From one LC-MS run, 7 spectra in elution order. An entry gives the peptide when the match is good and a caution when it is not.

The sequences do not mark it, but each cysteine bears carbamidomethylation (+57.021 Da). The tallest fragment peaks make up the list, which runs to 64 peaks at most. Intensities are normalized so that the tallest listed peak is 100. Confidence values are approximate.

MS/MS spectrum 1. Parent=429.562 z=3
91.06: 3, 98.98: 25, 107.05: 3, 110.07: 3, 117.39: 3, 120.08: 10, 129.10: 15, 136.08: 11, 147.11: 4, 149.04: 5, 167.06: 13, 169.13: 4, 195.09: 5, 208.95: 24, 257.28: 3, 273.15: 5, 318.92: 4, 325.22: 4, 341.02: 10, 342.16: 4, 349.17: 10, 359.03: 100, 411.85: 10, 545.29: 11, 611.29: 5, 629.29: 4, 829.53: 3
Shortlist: {"GHFSISIPVKSD": "85%", "another sequence or form": "15%"}
Assignments: 349.17 is y3, 545.29 is y5, 273.15 is y5^2, 195.09 is b2, 342.16 is b3, 629.29 is b6, 611.29 is b6-H2O, 110.07 is imm(H), 120.08 is imm(F)

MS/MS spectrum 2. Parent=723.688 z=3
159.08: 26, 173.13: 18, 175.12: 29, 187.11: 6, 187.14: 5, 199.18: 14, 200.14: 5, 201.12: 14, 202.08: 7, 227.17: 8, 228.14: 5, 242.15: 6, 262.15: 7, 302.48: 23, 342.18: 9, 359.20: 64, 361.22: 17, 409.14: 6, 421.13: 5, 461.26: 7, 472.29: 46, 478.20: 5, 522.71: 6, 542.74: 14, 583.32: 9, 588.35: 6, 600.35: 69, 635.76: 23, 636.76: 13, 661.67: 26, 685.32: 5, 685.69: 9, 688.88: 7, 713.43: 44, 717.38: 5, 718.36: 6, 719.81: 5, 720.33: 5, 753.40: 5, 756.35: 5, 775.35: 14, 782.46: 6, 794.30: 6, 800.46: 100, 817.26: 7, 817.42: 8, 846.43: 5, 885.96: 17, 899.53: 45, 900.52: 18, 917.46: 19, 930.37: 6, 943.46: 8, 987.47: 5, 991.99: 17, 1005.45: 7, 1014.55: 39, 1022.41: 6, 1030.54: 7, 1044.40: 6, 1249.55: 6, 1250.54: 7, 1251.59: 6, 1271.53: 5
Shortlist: {"DAPDHQELNLDVSLQLPSR plus a sodium ion in place of a proton (+21.982 Da), site not determined": "90%"}
Assignments: 175.12 is y1, 262.15 is y2, 359.20 is y3, 472.29 is y4, 600.35 is y5, 713.43 is y6, 800.46 is y7, 899.53 is y8, 688.88 is y12^2, 753.40 is y13^2, 817.42 is y14^2, 885.96 is y15^2, 943.46 is y16^2, 991.99 is y17^2, 661.67 is y17^3, 635.76 is b11^2, 342.18 is y3-NH3, 228.14 is y4-NH3^2, 583.32 is y5-NH3, 782.46 is y7-H2O, 719.81 is b13-H2O^2, 159.08 is a2, 173.13 is internal SL-CO, 187.11 is internal VS, 201.12 is internal SL, 242.15 is internal LQ, 478.20 is internal PDHQ, 720.33 is internal PDHQEL

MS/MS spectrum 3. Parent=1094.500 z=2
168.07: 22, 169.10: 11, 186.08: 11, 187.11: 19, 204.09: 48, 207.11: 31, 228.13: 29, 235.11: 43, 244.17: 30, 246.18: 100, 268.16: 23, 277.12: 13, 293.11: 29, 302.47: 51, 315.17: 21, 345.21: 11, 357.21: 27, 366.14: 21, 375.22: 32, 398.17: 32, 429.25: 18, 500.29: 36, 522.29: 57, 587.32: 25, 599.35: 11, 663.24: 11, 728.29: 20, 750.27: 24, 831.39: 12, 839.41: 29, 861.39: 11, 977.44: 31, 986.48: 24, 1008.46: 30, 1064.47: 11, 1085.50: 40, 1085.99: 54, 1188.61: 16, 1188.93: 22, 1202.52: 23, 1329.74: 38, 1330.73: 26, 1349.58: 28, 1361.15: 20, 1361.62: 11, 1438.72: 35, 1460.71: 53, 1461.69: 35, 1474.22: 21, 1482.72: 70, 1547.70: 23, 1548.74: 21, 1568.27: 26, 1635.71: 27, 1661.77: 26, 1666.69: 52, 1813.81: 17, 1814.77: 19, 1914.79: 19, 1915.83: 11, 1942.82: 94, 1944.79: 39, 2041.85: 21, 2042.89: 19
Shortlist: none found

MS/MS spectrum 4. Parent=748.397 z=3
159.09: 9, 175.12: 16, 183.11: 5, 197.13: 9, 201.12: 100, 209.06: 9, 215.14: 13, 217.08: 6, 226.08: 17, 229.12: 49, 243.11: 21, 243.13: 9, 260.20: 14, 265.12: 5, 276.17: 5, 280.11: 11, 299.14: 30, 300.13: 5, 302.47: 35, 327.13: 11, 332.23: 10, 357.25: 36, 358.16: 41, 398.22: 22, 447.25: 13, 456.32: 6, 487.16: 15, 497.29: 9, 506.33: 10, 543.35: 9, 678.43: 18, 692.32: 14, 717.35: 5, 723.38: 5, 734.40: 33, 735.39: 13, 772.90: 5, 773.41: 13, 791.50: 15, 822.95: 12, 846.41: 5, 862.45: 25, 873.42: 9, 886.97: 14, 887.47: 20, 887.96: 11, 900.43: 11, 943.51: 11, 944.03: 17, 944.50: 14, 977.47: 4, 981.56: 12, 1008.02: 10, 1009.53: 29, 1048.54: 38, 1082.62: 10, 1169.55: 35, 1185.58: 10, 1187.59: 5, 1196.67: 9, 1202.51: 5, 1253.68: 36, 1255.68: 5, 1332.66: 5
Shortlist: {"DLEIEVVLFHPNYNIN[Deamidated]GKK": "95%"}
Assignments: 332.23 is y3, 447.25 is y4, 1048.54 is y9, 1185.58 is y10, 1332.66 is y11, 723.38 is y12^2, 772.90 is y13^2, 886.97 is y15^2, 943.51 is y16^2, 1008.02 is y17^2, 229.12 is b2, 358.16 is b3, 201.12 is a2, 398.22 is internal LFH, 497.29 is internal VLFH, 887.47 is y15^2+i

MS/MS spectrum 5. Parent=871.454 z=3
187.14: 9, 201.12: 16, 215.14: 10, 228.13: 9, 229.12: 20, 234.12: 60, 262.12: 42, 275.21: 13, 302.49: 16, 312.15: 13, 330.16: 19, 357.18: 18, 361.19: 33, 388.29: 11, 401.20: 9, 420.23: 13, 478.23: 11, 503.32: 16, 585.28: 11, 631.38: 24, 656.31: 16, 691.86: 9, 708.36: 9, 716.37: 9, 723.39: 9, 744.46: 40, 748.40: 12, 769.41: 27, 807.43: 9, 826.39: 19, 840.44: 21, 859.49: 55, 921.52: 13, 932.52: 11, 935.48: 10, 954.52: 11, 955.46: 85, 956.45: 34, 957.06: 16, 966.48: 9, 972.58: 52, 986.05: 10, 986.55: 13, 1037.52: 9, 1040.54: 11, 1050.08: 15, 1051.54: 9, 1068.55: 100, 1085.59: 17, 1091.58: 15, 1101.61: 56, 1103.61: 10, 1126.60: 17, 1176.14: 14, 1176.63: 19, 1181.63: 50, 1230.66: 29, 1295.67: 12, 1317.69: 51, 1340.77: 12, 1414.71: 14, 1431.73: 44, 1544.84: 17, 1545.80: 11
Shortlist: {"NFVASHIAN[Deamidated]ILNSEELDIQDLKK": "99%"}
Assignments: 275.21 is y2, 388.29 is y3, 503.32 is y4, 631.38 is y5, 744.46 is y6, 859.49 is y7, 972.58 is y8, 1101.61 is y9, 1230.66 is y10, 1317.69 is y11, 1431.73 is y12, 716.37 is y12^2, 1126.60 is y20^2, 262.12 is b2, 361.19 is b3, 656.31 is b6, 769.41 is b7, 840.44 is b8, 955.46 is b9, 478.23 is b9^2, 1068.55 is b10, 1181.63 is b11, 1295.67 is b12, 691.86 is b13^2, 1414.71 is y12-NH3, 234.12 is a2, 201.12 is internal N[Deamidated]I-CO, 228.13 is internal LN, 229.12 is internal N[Deamidated]I, 357.18 is internal DIQ

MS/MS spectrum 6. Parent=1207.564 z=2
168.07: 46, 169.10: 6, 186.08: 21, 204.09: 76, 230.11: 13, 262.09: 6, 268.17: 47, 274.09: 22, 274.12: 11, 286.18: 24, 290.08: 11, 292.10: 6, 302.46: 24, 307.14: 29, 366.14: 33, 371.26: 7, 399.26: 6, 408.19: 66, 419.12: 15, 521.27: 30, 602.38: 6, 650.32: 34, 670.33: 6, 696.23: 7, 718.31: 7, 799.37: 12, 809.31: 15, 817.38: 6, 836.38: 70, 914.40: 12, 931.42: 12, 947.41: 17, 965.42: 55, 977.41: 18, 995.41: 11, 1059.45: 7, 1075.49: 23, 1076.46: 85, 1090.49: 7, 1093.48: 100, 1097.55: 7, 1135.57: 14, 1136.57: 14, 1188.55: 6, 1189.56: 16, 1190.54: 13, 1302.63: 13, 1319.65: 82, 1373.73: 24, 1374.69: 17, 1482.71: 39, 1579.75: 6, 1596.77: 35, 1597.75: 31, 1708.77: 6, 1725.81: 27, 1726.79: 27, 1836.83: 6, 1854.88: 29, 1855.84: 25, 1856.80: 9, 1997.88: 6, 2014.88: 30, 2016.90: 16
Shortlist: {"VSVLCQ[Deamidated]ENYLIQEGEEITCK isolated at M+1": "50%", "VSVLCQEN[Deamidated]YLIQEGEEITCK isolated at M+1": "40%"}
Assignments (top candidate): 307.14 is y2, 408.19 is y3, 521.27 is y4, 650.32 is y5, 836.38 is y7, 965.42 is y8, 1093.48 is y9, 1319.65 is y11, 1482.71 is y12, 1596.77 is y13, 1725.81 is y14, 2014.88 is y16, 286.18 is b3, 399.26 is b4, 817.38 is b7, 931.42 is b8, 947.41 is y8-H2O, 1075.49 is y9-H2O, 1188.55 is y10-H2O, 1579.75 is y13-NH3, 1708.77 is y14-NH3, 1836.83 is y15-H2O, 1997.88 is y16-NH3, 169.10 is b2-H2O, 268.17 is b3-H2O, 670.33 is b6-H2O, 799.37 is b7-H2O, 914.40 is b8-NH3, 1076.46 is b9-H2O, 1189.56 is b10-H2O, 1190.54 is b10-NH3, 1302.63 is b11-H2O, 371.26 is a4, 262.09 is internal TC, 274.12 is internal LC, 290.08 is internal CQ[Deamidated], 419.12 is internal CQ[Deamidated]E

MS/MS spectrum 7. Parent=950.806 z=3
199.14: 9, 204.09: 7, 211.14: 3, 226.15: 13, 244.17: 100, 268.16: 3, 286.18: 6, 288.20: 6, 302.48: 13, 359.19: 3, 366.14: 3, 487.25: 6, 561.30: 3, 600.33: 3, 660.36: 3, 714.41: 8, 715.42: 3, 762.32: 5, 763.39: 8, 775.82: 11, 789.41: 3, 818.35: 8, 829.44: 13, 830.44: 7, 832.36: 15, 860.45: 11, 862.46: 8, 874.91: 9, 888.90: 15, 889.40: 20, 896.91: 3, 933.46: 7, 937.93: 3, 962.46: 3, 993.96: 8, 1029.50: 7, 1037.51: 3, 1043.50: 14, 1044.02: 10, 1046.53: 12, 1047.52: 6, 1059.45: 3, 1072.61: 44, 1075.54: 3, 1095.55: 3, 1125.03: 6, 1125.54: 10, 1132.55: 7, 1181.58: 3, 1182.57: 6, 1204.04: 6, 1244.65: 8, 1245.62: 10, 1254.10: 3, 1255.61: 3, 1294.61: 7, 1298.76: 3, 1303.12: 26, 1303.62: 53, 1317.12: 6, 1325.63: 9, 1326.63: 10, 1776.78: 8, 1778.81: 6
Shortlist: {"VVSM[Oxidation]DENFHPLNELIPLVYIQDPK with an aluminium ion in place of three protons (+23.958 Da) (unlocalised)": "35%", "another sequence or form": "65%"}
Assignments: 244.17 is y2, 359.19 is y3, 487.25 is y4, 600.33 is y5, 763.39 is y6, 862.46 is y7, 1072.61 is y9, 1298.76 is y11, 714.41 is y12^2, 1326.63 is y22^2, 199.14 is b2, 286.18 is b3, 1778.81 is b15, 1182.57 is b20^2, 226.15 is y2-H2O, 268.16 is b3-H2O

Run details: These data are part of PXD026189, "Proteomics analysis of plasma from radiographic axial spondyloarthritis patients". organism=Homo sapiens. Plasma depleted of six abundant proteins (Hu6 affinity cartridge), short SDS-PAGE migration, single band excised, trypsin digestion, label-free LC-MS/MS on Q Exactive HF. The sample: material: depleted plasma; treatment: adalimumab; clinical group: axial spondyloarthritis, responder. Digest: trypsin. The spectra were recorded on Q Exactive HF.